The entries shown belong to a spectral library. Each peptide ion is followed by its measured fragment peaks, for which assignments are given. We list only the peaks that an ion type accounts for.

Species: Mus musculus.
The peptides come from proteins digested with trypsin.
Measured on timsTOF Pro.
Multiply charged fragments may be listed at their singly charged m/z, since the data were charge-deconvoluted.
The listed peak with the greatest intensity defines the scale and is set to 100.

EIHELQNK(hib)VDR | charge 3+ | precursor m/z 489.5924
290.146 → 12 y2
389.215 → 73 y3
432.713 → 5 b7^2
491.222 → 5 b4-18
509.236 → 21 b4
603.347 → 39 y4
622.318 → 17 b5
717.390 → 52 y5
750.376 → 40 b6
846.412 → 5 b7-18
847.398 → 13 b7-17
864.425 → 32 b7
1060.542 → 44 b8-18
1078.554 → 36 b8
1207.607 → 13 y9-17
1224.630 → 10 y9
1466.763 → 100 parent
Conf.: 90%

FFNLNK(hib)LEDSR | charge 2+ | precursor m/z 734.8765
262.150 → 9 y2
267.150 → 13 a2
295.144 → 9 b2
375.205 → 8 internal-FNL
377.177 → 18 y3
409.188 → 43 b3
619.303 → 57 y5
636.314 → 12 b5
661.342 → 7 y10^2
833.433 → 67 y6
850.447 → 30 b6
930.459 → 5 y7-17
947.480 → 100 y7
1060.565 → 38 y8
1092.575 → 5 b8
1174.608 → 60 y9
Conf.: 90%

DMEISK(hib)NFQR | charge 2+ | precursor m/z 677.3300
376.117 → 32 b3
450.245 → 5 y3
489.200 → 12 b4
564.290 → 23 y4
576.236 → 4 b5
778.426 → 23 y5
865.454 → 100 y6
978.538 → 36 y7
1051.478 → 5 b8
1107.581 → 21 y8
Conf.: 90%